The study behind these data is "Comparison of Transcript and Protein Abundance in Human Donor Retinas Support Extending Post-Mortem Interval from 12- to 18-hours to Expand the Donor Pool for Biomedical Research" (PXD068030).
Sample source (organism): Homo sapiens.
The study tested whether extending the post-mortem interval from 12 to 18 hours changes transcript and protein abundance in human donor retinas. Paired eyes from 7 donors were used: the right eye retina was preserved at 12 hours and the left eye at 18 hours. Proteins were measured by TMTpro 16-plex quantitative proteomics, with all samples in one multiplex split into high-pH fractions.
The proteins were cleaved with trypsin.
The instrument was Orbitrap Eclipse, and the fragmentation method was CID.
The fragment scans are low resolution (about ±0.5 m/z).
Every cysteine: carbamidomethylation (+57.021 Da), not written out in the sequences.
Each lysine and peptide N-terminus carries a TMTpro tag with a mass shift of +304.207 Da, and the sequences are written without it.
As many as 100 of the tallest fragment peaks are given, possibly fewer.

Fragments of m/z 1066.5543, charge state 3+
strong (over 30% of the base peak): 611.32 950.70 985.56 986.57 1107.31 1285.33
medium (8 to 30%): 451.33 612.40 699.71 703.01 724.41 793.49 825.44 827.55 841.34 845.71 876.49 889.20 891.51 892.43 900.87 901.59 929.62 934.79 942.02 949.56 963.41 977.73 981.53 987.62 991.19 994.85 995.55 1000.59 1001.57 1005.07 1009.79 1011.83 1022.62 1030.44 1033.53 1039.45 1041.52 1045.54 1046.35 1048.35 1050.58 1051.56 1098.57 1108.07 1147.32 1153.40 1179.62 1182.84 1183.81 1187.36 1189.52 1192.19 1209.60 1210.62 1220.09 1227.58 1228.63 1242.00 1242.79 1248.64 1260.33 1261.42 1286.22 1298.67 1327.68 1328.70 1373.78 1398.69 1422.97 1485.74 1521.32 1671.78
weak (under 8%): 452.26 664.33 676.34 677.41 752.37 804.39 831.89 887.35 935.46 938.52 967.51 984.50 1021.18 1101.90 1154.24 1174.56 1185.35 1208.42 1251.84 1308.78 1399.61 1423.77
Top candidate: FVELGLSNYASWEVAEICTLCK
Posterior probability: 0.99
PTMs: only the fixed ones | Formula: C132[13C]14H227N29[15N]4O42S2 | Precursor mass error: -0.7 ppm | Backbone bonds with an ion: 16 of 21 | Source protein: Aflatoxin B1 aldehyde reductase member 2 (AKR7A2, O43488) | Position in protein: 165-186 | Measured neutral mass: 3196.641 Da | Stretches of unproven order: V2-L4, L6-S7, N8-Y9, E13-V14
Fragment annotation: [(451.33, "y1"), (611.32, "y2"), (612.40, "y2 isotope"), (664.33, "b9^2+"), (724.41, "y3"), (793.49, "b4"), (825.44, "y4"), (827.55, "b12-H2O^2+"), (900.87, "b13^2+ or y12^2+"), (950.70, "b14^2+"), (967.51, "y5-H2O"), (985.56, "y5"), (986.57, "y5 isotope"), (1022.62, "a7"), (1041.52, "b16-H2O^2+"), (1050.58, "b7"), (1051.56, "b7 isotope"), (1098.57, "y6"), (1107.31, "b17^2+"), (1174.56, "y17^2+"), (1187.36, "b18^2+"), (1209.60, "y7-H2O"), (1210.62, "y7-NH3"), (1227.58, "y7"), (1228.63, "y7 isotope"), (1285.33, "b20-H2O^2+"), (1298.67, "y8"), (1327.68, "b9"), (1328.70, "b9 isotope"), (1373.78, "y21^2+"), (1398.69, "b10"), (1399.61, "b10 isotope"), (1485.74, "b11"), (1671.78, "b12")]